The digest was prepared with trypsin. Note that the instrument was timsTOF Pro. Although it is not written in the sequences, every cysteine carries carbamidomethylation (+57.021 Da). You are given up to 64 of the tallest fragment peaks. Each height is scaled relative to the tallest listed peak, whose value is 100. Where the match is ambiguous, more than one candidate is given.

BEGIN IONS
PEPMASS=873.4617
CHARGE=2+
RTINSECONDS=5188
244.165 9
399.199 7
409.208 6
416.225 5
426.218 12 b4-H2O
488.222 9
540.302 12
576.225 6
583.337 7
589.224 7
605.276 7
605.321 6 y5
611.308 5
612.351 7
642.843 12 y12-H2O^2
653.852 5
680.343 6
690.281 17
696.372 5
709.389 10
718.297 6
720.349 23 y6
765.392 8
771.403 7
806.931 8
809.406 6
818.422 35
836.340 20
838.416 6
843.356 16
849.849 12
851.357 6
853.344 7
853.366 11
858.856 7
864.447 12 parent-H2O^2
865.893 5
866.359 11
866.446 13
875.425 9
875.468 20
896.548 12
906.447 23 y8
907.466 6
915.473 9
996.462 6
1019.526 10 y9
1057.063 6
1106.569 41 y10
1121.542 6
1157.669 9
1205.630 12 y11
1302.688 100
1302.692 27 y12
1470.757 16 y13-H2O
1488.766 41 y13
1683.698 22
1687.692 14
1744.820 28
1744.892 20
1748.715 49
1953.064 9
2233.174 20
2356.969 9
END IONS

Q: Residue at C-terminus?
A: That is arginine (R).

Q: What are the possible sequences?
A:
#1 GLSWPVSLSVDTLTDR: high

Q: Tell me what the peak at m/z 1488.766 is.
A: Peak m/z 1488.766 -> y13: the last 13 residues (WPVSLSVDTLTDR), charge 1+.

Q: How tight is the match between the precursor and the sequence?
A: Expected m/z 873.4571; deviation +5.3 ppm.

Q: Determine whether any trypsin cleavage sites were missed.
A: Zero.